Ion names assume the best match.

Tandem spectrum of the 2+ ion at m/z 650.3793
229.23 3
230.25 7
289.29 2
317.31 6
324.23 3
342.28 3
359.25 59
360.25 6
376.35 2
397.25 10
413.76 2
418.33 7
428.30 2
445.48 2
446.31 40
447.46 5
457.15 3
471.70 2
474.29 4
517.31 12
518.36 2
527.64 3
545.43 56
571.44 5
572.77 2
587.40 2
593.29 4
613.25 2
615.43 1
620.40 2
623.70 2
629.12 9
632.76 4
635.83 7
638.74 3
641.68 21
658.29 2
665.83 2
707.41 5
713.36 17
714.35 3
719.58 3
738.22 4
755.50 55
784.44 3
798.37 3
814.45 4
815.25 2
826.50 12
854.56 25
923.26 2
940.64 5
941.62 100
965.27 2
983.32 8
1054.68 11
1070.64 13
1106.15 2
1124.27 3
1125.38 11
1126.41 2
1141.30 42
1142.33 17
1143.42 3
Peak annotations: y2-NH3 (229.23); a1 (289.29); b1 (317.31); y3-NH3 (342.28); y3 (359.25); y3 isotope (360.25); a2 (418.33); b2-H2O (428.30); b2 (446.31); b2 isotope (447.46); y4 (474.29); a3 (517.31); b3 (545.43); precursor-H2O^2 (641.68); b5 (713.36); b5 isotope (714.35); y7 (755.50); b6 (826.50); y8 (854.56); b7 (941.62); b8 (1054.68)
Proposed peptides:
#1 (+229.16)-SEVPAIDLAR, 0.99
Modifications: a TMT 6/10/11-plex tag on the N-terminus
Theoretical neutral mass: 1298.7397 Da
Explained intensity: 68%
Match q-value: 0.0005
From protein: Pancreatic secretory granule membrane major glycoprotein GP2 (GP2, P55259)
Location: 484-493
Organism: Homo sapiens
Measured neutral mass: 1298.744 Da
Residues whose order the peaks leave open: P4-A5, A9-R10

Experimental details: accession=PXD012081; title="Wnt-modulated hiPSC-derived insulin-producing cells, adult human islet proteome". The analysed material came from Homo sapiens. Conditions of this sample: run type: fraction series; material: hiPSC-derived pancreatic endocrine cells and adult pancreatic islets (mixed in TMT pool); extract: basic pH reversed-phase peptide fraction. Enzyme used for proteolysis: trypsin. Note that the data were acquired on Orbitrap Fusion with CID fragmentation. The fragment scans are low resolution (about ±0.5 m/z).